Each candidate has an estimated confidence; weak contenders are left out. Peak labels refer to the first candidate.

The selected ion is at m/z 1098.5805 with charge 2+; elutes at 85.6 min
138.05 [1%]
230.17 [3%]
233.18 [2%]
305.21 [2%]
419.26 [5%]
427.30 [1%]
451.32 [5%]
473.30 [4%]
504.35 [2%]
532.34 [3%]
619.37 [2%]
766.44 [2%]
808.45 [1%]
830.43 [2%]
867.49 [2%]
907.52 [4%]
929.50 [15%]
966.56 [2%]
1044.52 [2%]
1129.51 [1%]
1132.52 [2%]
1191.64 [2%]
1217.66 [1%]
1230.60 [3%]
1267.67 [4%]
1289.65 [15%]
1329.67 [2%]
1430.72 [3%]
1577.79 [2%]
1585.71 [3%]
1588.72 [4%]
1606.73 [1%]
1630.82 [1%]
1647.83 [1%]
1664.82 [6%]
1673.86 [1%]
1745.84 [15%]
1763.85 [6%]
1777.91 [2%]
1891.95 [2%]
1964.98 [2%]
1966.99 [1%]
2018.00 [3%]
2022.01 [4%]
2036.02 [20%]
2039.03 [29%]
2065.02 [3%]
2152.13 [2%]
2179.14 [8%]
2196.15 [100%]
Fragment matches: 451.32 -> y1 +K(tmtpro), 808.45 -> y5, 907.52 -> y6 +V, 1044.52 -> y7 +D(na), 1230.60 -> y8 +W, 1329.67 -> y9 +V, 1430.72 -> y10 +T, 1577.79 -> y11 +F, 1664.82 -> y12 +S, 1777.91 -> y13 +I, 419.26 -> b1 +(tmtpro)-N, 532.34 -> b2 +I, 619.37 -> b3 +S, 766.44 -> b4 +F, 867.49 -> b5 +T, 966.56 -> b6 +V, 1289.65 -> b8 +WD(na), 1630.82 -> b12, 1745.84 -> b13 +D, 504.35 -> a2, 2196.15 -> p, 305.21 -> tag ion
First choice: (tmtpro)-NISFTVWDVGGQDK(tmtpro) with a sodium ion in place of a proton (+21.982 Da) (unlocalised) (90%)
Precursor neutral mass: 2195.146 Da

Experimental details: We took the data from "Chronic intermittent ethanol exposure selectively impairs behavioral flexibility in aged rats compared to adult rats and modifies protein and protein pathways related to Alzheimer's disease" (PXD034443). This sample is of Rattus norvegicus origin. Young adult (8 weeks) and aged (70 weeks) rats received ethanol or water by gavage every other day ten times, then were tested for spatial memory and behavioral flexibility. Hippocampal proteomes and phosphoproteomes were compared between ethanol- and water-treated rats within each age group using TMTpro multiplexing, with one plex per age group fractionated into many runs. Sample conditions: material: hippocampus; time: aged (70 weeks old at start); tmt mix: ethanol gavage and water gavage rats; fraction: 10. The digest was prepared with trypsin. MS used: Q Exactive HF.